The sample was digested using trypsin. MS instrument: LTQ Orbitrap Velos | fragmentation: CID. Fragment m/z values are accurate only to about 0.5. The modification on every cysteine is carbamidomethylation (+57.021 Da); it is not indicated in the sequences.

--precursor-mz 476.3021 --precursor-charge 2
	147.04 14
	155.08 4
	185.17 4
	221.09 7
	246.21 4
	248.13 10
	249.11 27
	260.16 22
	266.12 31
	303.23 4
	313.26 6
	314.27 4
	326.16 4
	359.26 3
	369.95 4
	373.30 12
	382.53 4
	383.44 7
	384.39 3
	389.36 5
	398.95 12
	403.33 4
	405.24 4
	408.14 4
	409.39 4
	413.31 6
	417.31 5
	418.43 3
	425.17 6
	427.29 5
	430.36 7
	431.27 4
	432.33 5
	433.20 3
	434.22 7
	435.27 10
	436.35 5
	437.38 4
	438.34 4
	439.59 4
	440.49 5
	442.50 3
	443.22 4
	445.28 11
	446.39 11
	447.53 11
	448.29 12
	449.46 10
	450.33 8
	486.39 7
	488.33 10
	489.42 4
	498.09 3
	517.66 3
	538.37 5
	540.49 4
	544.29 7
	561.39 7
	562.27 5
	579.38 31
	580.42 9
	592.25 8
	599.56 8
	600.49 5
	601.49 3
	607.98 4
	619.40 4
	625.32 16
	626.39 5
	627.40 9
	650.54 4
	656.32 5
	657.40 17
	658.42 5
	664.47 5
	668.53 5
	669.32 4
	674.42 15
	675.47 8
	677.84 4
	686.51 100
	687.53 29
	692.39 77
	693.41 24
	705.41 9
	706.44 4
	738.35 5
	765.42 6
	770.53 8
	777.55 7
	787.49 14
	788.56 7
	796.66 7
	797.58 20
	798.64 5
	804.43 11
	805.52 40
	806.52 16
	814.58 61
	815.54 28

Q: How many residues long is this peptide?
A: 8 residues long.

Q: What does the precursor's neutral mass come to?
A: Multiplying (m/z − 1.00728) by 2 gives a neutral mass of 950.590 Da.

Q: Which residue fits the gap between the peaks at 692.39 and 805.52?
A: The gap is 113.13, which matches leucine or isoleucine (L/I), residue mass 113.08.

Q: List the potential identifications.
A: HQSILLIK
Probability correct: 99%

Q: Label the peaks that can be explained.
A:
y1 147.04
y2 260.16
y3 373.30
y4 486.39
y5 599.56
y6 686.51
y7 814.58
b2 266.12
b5 579.38
b6 692.39
b7 805.52
y6-H2O 668.53
y7-NH3 797.58
b2-H2O 248.13
b2-NH3 249.11
b4-H2O 448.29
b5-H2O 561.39
b6-H2O 674.42
b7-H2O 787.49
b5 isotope 580.42
b6-H2O isotope 675.47
y6 isotope 687.53
b6 isotope 693.41
y7-NH3 isotope 798.64
b7 isotope 806.52
y7 isotope 815.54

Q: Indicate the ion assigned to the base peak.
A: The peak at m/z 686.51 is assigned to y6, which represents the last 6 residues (SILLIK), charge 1+.

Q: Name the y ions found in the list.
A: y1, y2, y3, y4, y5, y6 and y7.

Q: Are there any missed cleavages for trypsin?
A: None were missed.